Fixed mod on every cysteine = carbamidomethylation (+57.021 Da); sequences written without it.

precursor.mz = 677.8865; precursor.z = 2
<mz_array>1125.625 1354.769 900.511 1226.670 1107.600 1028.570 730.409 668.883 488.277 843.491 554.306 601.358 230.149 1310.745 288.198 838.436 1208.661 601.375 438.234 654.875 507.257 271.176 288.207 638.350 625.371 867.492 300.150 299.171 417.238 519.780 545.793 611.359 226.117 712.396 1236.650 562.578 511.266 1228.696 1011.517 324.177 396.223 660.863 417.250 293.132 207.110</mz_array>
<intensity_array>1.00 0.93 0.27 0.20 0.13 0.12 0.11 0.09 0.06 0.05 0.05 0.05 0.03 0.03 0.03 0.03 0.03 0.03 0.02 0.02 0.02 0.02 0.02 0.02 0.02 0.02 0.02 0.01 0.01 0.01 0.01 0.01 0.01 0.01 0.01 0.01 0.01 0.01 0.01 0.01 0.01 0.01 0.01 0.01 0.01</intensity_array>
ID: KTPQGLEIAELR, probability 60% or KTPQGLELAELR, probability 35%
The sequence fits with Ile and with Leu.
Neutral mass: 1353.758 Da
Labelled peaks, assuming the first: 226.117: int PQ; 230.149: b2; 271.176: y2-NH3; 288.207: y2; 299.171: int QGL; 396.223: int PQGL; 417.250: y3; 438.234: b4-NH3; 488.277: y4; 554.306: y10-H2O++; 601.375: y5; 625.371: b6; 638.350: int PQGLEI; 668.883: prec-H2O++; 712.396: y6-H2O; 730.409: y6; 843.491: y7; 867.492: b8; 900.511: y8; 1028.570: y9; 1107.600: y10-H2O; 1125.625: y10; 1208.661: y11-H2O; 1226.670: y11; 1354.769: prec

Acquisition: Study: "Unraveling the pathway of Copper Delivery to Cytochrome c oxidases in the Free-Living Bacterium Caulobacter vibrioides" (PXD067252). Sample organism: Caulobacter vibrioides NA1000. Recorded for this sample: strain: NA1000; material: whole cells. Proteins were digested with trypsin. The mass spectrometer was timsTOF Pro.